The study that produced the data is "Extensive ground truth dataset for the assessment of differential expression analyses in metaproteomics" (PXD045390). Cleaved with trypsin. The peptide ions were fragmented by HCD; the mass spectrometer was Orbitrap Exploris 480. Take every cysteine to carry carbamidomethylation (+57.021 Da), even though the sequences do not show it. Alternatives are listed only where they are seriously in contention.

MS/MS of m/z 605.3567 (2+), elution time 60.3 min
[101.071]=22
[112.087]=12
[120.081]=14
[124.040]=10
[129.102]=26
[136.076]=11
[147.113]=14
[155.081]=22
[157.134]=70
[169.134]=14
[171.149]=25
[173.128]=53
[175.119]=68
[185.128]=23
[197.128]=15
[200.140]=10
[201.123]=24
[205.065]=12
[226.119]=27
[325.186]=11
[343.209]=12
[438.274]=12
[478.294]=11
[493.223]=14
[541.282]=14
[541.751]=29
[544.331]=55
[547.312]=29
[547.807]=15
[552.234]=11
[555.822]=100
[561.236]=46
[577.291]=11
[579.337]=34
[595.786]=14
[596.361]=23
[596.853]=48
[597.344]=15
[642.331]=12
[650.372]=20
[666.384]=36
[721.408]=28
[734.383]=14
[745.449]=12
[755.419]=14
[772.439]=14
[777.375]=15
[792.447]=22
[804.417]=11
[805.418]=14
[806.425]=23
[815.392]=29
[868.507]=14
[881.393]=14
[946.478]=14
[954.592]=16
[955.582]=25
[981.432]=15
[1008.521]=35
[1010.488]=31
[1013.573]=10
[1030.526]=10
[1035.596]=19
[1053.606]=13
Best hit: VPQLLDVNRR
Confidence: 0.50
Lower-ranked matches: VPQLIDVNRR - 0.50
The sequence fits with Ile and with Leu.
Fragment ions for the leading candidate: 555.822 y9²⁺ | 175.119 y1 | 544.331 y4 | 666.384 b6 | 547.312 y9-NH3²⁺ | 101.071 imm Q | 1035.596 b9 | 197.128 b2 | 772.439 y6 | 868.507 y7-NH3 | 755.419 y6-NH3 | 169.134 a2 | 438.274 b4 | 642.331 y5-NH3 | 112.087 imm R-NH3 | 325.186 b3 | 1013.573 y8